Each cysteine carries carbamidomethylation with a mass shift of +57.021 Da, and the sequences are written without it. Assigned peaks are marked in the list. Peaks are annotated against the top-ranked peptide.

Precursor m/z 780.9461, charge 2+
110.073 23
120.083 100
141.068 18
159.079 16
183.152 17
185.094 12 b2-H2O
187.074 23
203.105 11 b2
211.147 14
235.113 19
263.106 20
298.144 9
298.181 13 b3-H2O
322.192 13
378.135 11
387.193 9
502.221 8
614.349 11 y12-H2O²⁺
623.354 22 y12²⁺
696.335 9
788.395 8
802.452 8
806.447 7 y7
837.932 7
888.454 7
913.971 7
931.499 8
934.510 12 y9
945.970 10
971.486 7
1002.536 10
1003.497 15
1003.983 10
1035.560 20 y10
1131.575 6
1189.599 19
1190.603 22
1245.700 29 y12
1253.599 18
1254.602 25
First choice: TTIPLTGAYLNTPAK
Probability correct: 90%
Modifications: none | Elemental formula: C71H117N17O22 | Error: +13.9 ppm | Intensity explained: 22% | Cleavages seen: 5 of 14 | Source protein: Aldose 1-epimerase family protein (RAK27_17895, A0AAW9KA81) | Residues: 171-185 | Taxon: Carnobacterium maltaromaticum | Order not shown by the fragments: P4-L5, G7-A8, Y9-K15

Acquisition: Sample details: material: bacterial cells; medium: meat simulation medium; time: exponential growth phase. Protease: trypsin. Peptides were fragmented with HCD and the spectra were recorded on Q Exactive HF-X.